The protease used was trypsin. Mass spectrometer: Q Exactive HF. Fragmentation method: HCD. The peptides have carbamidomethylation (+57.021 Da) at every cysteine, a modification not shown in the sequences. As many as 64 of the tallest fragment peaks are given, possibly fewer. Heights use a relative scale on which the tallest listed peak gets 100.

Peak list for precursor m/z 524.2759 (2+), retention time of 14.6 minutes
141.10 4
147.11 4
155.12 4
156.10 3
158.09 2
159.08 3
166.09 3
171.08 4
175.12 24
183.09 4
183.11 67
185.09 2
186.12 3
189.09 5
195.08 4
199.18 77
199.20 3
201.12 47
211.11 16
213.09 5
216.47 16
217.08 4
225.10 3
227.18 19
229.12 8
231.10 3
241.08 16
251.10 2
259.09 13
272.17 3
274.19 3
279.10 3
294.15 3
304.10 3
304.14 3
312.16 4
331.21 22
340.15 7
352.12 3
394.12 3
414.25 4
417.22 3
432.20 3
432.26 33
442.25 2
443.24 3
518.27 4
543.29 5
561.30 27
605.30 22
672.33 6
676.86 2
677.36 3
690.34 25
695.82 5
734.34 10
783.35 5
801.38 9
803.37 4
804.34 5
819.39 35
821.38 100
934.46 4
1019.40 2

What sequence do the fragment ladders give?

The 2+ precursor at m/z 524.2759 corresponds to a neutral mass of 1046.537 Da.

y series | from C-terminus | start H2O + H+ (19.018):
y1 175.12: +156.10 = R
y3 417.22: +242.10 = possibly N + Q
y4 518.27: +101.05 = T
y5 605.30: +87.03 = S
y6 734.34: +129.04 = E
y7 821.38: +87.04 = S
y8 934.46: +113.08 = L/I
Gap from the last y ion to MH+: 113.08 = L/I

Putting the steps together: LLSEST(242.10 Da)R. This is not a full sequence. Read L as L or I.

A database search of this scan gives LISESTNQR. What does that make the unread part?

242.10: NQ, 242.102 by calculation
Calculated mass 1046.536 Da; observed 1046.537 Da.

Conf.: 0.99
Peak identities: 158.09 y1-NH3; 175.12 y1; 199.18 a2; 227.18 b2; 294.15 y5-H2O++; 417.22 y3; 518.27 y4; 605.30 y5; 734.34 y6; 803.37 y7-H2O; 804.34 y7-NH3; 821.38 y7; 934.46 y8
Probable second peptide in the scan: EVEEETGVR [z=2] - 229.12 b2; 274.19 y2; 331.21 y3; 432.26 y4; 561.30 y5; 690.34 y6; 819.39 y7